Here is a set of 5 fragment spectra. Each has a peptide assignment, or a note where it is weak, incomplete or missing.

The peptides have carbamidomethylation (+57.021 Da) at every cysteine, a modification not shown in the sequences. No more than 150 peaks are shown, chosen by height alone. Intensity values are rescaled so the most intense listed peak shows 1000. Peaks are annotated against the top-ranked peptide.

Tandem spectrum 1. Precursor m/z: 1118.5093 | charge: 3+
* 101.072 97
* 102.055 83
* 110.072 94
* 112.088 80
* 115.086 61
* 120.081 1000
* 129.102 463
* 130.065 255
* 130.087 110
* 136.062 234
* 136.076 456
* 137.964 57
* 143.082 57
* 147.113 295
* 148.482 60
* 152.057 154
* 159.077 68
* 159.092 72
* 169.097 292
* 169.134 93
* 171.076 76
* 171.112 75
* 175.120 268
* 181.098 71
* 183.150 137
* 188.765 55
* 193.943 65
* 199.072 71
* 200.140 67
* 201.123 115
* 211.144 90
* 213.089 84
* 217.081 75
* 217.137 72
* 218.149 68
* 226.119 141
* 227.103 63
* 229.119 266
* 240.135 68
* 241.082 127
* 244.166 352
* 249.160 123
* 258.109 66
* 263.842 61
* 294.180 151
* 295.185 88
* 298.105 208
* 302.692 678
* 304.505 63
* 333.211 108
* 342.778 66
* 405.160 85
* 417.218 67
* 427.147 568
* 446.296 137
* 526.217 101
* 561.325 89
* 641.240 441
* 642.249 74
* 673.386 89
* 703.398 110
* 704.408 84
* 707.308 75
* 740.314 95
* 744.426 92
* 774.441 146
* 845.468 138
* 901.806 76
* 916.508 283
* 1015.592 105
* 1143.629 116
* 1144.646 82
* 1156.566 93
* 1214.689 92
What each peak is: no assignments
Likeliest peptide: none found

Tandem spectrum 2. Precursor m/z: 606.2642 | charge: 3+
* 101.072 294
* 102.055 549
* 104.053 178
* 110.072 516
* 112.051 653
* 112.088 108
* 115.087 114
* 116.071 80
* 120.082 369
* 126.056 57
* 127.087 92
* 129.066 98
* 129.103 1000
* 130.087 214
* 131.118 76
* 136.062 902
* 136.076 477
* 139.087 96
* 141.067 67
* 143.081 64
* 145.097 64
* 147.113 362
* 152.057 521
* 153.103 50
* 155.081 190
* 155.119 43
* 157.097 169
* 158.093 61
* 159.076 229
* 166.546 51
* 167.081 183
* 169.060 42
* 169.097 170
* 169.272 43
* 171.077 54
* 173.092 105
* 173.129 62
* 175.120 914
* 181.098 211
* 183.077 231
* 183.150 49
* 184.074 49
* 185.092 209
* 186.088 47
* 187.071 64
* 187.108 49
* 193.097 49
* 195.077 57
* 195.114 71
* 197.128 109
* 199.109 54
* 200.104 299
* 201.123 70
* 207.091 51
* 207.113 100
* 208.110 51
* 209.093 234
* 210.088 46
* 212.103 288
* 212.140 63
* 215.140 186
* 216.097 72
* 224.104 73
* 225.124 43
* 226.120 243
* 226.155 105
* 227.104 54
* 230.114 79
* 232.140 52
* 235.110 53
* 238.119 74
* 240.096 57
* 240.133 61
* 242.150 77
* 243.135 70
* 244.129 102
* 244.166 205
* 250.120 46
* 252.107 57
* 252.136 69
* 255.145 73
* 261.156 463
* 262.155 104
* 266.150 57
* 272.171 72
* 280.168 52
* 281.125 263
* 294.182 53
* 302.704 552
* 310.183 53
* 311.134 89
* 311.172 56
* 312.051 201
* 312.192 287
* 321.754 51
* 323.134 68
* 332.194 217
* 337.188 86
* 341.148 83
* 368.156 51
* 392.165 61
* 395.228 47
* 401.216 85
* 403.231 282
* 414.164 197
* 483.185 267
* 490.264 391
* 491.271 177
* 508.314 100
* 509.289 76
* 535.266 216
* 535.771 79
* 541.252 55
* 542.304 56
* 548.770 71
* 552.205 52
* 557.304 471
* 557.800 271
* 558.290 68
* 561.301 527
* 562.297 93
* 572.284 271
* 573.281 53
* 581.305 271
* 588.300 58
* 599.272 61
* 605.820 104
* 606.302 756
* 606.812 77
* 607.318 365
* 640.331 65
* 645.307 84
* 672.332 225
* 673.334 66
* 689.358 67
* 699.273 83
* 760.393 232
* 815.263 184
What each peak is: y1 +K at 147.11 | y2 +N at 261.16 | y3 +A at 332.19 | y4 +A at 403.23 | y5 +S at 490.26 | y6 +A at 561.30 | y7 +Q at 689.36 | y8 +A at 760.39 | b2 +FS at 235.11 | b7 at 815.26 | y1-H2O at 129.10 | y1-NH3 at 130.09 | y2-NH3 at 244.13 | y7-NH3 at 672.33 | a2 at 207.11 | imm(Q) at 101.07 | imm(E) at 102.06 | imm(F) at 120.08 | y2 isotope at 262.16 | y5 isotope at 491.27 | y6 isotope at 562.30 | y7-NH3 isotope at 673.33
Likeliest peptide: FSS[+79.9663]PNSDLEAQASAANK, probability 70%; or FS[+79.9663]SPNSDLEAQASAANK, probability 20%; or FSSPNS[+79.9663]DLEAQASAANK, probability 10%
The doubt is over which residue is modified.

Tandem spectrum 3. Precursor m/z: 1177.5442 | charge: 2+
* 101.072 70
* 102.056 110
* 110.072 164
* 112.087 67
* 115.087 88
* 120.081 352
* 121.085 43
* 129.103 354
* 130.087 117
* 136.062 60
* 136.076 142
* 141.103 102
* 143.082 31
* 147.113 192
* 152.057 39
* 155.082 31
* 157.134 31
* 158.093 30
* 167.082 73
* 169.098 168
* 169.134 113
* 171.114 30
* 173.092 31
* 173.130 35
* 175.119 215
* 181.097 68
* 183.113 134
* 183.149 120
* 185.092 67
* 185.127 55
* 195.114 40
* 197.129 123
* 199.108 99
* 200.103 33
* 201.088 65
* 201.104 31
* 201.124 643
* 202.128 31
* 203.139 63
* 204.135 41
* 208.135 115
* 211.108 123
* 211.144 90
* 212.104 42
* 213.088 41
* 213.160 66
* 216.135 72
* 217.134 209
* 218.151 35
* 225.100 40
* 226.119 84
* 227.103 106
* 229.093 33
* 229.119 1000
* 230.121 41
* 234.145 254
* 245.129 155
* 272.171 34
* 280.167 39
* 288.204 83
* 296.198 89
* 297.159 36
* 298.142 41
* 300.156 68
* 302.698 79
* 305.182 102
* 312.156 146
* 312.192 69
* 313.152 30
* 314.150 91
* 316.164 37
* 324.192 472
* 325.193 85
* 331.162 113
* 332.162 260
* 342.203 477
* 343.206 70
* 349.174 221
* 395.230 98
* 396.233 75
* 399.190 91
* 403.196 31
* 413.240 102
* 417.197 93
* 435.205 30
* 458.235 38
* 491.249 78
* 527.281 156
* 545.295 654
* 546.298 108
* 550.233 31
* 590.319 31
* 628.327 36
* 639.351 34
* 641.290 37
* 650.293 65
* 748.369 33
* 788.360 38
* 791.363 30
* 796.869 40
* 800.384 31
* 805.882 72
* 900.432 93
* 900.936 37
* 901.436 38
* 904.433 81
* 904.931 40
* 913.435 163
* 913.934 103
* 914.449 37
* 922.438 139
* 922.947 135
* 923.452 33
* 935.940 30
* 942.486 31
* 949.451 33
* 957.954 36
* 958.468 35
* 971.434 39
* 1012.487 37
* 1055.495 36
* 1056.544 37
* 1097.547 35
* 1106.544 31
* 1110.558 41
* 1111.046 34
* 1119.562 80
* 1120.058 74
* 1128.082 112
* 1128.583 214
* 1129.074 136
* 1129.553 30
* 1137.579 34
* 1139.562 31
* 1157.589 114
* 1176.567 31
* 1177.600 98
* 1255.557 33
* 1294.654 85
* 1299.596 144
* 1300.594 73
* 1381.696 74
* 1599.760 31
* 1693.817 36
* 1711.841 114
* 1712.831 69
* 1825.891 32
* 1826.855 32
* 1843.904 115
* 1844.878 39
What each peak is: y1 +K at 147.11 | y2 +S at 234.15 | y3 +D at 349.17 | y5 +PV at 545.30 | y17++ at 971.43 | b2 +EV at 229.12 | b3 +L at 342.20 | b4 +A at 413.24 | y1-H2O at 129.10 | y1-NH3 at 130.09 | y2-H2O at 216.14 | y3-H2O at 331.16 | y5-H2O at 527.28 | y6-H3PO4 at 628.33 | y10-H3PO4 at 1056.54 | y11-H3PO4 at 1157.59 | y12-H3PO4 at 1294.65 | y13-H3PO4 at 1381.70 | y15-H3PO4 at 1599.76 | y15-H3PO4++ at 800.38 | y17-H3PO4++ at 922.44 | y18-H3PO4++ at 957.95 | b2-H2O at 211.11 | b3-H2O at 324.19 | b4-H2O at 395.23 | b6-H2O at 639.35 | b16-H3PO4 at 1711.84 | a1 at 102.06 | a2 at 201.12 | internal AP-CO at 141.10 | internal LA-CO at 157.13 | internal AP at 169.10 | internal PV-CO at 169.13 | internal LA at 185.13 | internal PV at 197.13 | internal VL at 213.16 | internal PF-CO at 217.13 | internal SH at 225.10 | internal PF at 245.13 | internal PVD at 312.16 | internal PFS-H2O at 314.15 | internal APF at 316.16 | internal PFS at 332.16 | internal PVDS at 399.19 | internal APFS at 403.20 | internal PFSMS at 550.23 | imm(H) at 110.07 | imm(R-NH3) at 112.09 | imm(F) at 120.08 | imm(F) isotope at 121.09 | a2 isotope at 202.13 | b2 isotope at 230.12 | b3-H2O isotope at 325.19 | b3 isotope at 343.21 | y5 isotope at 546.30 | y17-H3PO4++ isotope at 922.95 | y17-H3PO4++ 2nd isotope at 923.45 | y18-H3PO4++ isotope at 958.47 | b16-H3PO4 isotope at 1712.83
Likeliest peptide: EVLAPFSMSHTNGRTT[+79.9663]PVDSK, probability 85%; or EVLAPFSMSHTNGRT[+79.9663]TPVDSK, probability 10%
The doubt is over which residue is modified.

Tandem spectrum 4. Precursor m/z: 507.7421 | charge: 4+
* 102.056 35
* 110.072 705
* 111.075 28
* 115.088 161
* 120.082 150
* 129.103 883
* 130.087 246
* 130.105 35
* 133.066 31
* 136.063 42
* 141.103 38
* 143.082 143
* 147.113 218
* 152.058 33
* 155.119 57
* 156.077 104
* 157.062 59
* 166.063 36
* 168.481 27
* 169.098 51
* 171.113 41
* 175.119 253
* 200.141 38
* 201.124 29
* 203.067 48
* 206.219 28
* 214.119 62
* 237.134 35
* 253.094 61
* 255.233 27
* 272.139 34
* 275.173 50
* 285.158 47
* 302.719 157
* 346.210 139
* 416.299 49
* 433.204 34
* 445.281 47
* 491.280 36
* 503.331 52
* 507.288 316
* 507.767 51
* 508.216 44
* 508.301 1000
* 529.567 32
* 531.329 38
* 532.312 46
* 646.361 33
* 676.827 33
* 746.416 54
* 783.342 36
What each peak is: no assignments
Likeliest peptide: no reliable match

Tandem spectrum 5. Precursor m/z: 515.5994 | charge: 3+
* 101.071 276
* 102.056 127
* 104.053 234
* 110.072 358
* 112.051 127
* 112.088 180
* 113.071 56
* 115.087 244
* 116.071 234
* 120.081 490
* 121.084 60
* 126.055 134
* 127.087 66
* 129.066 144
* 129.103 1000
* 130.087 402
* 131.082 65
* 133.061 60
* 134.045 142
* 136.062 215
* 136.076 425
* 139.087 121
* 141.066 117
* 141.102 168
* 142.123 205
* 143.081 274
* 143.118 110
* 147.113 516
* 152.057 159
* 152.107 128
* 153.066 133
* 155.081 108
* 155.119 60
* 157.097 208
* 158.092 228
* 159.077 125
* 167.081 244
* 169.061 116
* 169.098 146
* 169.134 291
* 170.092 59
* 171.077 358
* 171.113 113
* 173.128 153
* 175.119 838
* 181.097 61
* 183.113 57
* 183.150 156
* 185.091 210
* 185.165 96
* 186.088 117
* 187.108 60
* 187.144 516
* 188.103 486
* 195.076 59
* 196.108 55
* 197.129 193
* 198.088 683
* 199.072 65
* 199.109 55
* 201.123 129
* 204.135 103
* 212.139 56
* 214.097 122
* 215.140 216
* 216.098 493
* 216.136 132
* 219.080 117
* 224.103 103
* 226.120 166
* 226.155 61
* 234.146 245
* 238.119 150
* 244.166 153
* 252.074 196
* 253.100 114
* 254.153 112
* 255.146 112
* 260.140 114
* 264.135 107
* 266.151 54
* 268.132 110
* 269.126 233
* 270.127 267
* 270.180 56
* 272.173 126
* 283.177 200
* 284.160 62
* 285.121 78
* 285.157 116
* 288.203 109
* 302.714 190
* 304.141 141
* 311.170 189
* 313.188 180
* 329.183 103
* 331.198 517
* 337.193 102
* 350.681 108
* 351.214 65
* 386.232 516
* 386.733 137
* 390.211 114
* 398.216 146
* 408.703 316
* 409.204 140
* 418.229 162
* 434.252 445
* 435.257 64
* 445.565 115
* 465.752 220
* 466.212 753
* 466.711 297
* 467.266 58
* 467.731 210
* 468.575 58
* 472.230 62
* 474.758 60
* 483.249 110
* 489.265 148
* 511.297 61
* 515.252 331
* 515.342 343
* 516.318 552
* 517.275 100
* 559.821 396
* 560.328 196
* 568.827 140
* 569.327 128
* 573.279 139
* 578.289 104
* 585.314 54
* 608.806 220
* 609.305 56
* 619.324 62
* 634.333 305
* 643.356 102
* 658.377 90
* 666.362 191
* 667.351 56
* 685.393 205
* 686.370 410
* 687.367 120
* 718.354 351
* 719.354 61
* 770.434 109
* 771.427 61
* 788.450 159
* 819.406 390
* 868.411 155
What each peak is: y1 +K at 147.11 | y2 +S at 234.15 | y3 +P at 331.20 | y4 +S at 418.23 | y5 +A at 489.27 | y7 +PV at 685.39 | y11++ at 608.81 | b2 +NT at 216.10 | b3 +I at 329.18 | y1-H2O at 129.10 | y1-NH3 at 130.09 | y2-H2O at 216.14 | y3-H2O at 313.19 | y3-H2O++ at 157.10 | y10-H3PO4++ at 511.30 | y11-H3PO4++ at 559.82 | b2-H2O at 198.09 | b2-NH3 at 199.07 | b3-H2O at 311.17 | a2 at 188.10 | internal PPR at 351.21 | imm(R-NH3) at 112.09 | y11-H3PO4++ isotope at 560.33 | y11++ isotope at 609.31
Likeliest peptide: NTIPPRT[+79.9663]PVASPSK, probability 98%

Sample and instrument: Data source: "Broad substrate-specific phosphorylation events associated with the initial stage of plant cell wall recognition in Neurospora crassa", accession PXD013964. The origin of the sample is Neurospora crassa. Acquired on Q Exactive.